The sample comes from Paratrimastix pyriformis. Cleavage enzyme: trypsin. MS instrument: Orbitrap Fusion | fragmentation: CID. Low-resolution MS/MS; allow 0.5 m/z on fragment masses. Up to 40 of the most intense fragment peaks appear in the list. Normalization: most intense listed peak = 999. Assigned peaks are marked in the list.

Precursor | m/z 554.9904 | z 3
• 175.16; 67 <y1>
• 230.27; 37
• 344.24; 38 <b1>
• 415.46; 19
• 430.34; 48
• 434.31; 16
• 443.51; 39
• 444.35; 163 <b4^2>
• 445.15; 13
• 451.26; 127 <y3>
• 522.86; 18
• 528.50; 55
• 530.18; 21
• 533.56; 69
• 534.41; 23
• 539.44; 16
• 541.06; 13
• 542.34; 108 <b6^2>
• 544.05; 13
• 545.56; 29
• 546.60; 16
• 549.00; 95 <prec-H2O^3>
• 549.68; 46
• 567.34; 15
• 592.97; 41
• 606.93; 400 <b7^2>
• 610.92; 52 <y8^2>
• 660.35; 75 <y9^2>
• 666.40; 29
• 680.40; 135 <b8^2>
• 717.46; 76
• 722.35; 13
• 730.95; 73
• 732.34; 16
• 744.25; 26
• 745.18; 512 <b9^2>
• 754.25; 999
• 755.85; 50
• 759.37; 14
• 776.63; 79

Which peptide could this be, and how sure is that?
[TMT6plex]-NVSK[TMT6plex]PVEFER
Confidence: high, 99%
Competing matches: none close

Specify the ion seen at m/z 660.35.
m/z 660.35 is assigned as y9^2, that is, the last 9 residues (VSKPVEFER), charge 2+.